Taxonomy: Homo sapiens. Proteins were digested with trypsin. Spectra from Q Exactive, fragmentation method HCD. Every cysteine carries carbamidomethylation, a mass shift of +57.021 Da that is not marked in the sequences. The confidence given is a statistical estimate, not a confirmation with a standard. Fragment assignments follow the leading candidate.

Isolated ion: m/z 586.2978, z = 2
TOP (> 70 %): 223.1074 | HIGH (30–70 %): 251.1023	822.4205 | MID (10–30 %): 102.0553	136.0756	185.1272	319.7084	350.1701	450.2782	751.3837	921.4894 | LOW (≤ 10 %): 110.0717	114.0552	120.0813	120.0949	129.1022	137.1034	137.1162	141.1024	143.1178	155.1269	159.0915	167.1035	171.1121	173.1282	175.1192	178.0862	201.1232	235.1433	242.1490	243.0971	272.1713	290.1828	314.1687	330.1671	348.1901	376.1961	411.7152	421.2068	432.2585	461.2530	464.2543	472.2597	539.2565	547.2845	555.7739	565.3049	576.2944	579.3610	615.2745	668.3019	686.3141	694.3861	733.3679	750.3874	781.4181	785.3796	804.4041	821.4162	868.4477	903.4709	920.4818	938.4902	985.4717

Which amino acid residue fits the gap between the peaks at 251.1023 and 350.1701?
The step is 99.0678; valine (V) has residue mass 99.0684 and matches it.

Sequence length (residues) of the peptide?
The peptide has 9 residues.

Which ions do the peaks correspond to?
223.1074 a2, 251.1023 b2, 822.4205 y6, 921.4894 y7, 751.3837 y5, 136.0756 Y immonium, 102.0553 E immonium, 350.1701 b3, 450.2782 y3, 565.3049 y4, 804.4041 y6-H2O, 137.1162 y1-H2O, 143.1178 internal VA-CO, 159.0915 W immonium, 461.2530 y7++, 411.7152 y6++, 733.3679 y5-H2O, 903.4709 y7-H2O, 155.1269 y1, 376.1961 y5++, 171.1121 internal VA, 539.2565 internal AWDR(+10.01), 421.2068 b4

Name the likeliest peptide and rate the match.
SYVAWDR(+10.01)EK(+8.01)
ID confidence: very high, 99%

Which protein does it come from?
DNA-dependent protein kinase catalytic subunit (PRKDC, P78527), residues 882 to 890.